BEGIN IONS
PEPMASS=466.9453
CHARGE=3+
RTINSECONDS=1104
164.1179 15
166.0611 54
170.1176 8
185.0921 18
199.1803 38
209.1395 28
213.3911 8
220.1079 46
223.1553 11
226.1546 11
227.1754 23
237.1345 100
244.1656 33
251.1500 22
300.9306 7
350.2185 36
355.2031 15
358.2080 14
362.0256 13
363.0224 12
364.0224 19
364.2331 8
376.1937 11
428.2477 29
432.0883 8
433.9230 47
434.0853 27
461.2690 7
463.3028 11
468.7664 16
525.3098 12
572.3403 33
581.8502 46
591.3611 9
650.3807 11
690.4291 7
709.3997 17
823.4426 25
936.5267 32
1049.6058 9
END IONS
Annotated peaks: y2 +PK = 244.1656, y3 +N = 358.2080, y4 +K(hib) = 572.3403, y5 +H = 709.3997, y5(2+) = 355.2031, y6 +N = 823.4426, y7 +I = 936.5267, y7(2+) = 468.7664, y8 +I = 1049.6058, y8(2+) = 525.3098, y9(2+) +L = 581.8502, y10(2+) +H = 650.3807, y10(3+) = 433.9230, b2 +VH = 237.1345, b3 +L = 350.2185, b4 +I = 463.3028, b6 +IN = 690.4291, y2-H2O = 226.1546, a2 = 209.1395, parent-NH3(3+) = 461.2690, int LI-CO = 199.1803, int HL-CO = 223.1553, int LI = 227.1754, int HL = 251.1500, int HLI = 364.2331
Peptide: VHLIINHK(hib)NPK, 90%
PTMs: hydroxyisobutyrylation on K8 | Matched intensity: 68% | Cleavages seen: 9 of 10 | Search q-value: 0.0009 | Residues whose order the peaks leave open: P10-K11

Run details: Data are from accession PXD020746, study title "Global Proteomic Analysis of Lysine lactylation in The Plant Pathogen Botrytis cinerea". Sample conditions: organism: Botrytis cinerea; strain: B05.10; material: mycelium; genotype: wild type; medium: YEPD; extract: anti-lactyllysine enriched tryptic peptides. The peptides result from digestion with trypsin. Acquisition: HCD on Q Exactive HF.